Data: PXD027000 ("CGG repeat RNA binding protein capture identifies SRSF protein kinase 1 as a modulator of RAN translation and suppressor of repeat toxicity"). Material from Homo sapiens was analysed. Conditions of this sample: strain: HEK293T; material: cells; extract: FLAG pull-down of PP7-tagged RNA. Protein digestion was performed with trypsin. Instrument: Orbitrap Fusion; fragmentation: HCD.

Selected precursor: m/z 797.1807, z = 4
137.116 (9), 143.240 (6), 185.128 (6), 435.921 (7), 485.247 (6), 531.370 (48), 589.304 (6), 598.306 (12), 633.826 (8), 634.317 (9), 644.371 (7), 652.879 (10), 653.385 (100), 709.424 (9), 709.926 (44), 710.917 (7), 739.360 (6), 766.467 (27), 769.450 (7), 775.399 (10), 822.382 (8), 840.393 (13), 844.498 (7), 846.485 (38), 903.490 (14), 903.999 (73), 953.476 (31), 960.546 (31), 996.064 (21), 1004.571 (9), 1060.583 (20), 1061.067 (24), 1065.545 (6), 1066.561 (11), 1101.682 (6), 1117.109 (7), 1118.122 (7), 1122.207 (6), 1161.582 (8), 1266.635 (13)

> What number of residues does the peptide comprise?
A total of 29 residues.

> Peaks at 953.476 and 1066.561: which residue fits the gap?
Delta = 113.085; match: leucine or isoleucine (L/I) (residue mass 113.084).

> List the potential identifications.
K[Label:13C(6)15N(2)]DGNASGTTLLEALDC[Carbamidomethyl]ILPPTR[Label:13C(6)15N(4)]PTDK[Label:13C(6)15N(2)]PLR[Label:13C(6)15N(4)]
Estimated probability: 0.99

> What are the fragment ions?
185.128 is y1, 435.921 is y11^3, 531.370 is y4, 589.304 is b12-H2O^2, 598.306 is b12^2, 633.826 is b13^2, 644.371 is y11-H2O^2, 653.385 is y11^2, 709.926 is y12^2, 766.467 is y13^2, 822.382 is b9-H2O, 840.393 is b9, 844.498 is y7, 846.485 is y14^2, 903.999 is y15^2, 953.476 is b10, 960.546 is y16^2, 996.064 is y17^2, 1060.583 is y18^2, 1066.561 is b11, 1117.109 is y19^2, 1266.635 is b13

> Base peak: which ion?
m/z 653.385 is identified as y11^2, representing the last 11 residues (PPTRPTDKPLR), charge 2+.

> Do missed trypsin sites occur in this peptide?
No missed sites.

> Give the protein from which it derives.
Elongation factor 1-alpha 1 (EEF1A1, P68104), residues 219 to 247 (shared; other genes: 1).

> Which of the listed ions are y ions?
y1, y4, y7, y11, y12, y13, y14, y15, y16, y17, y18 and y19.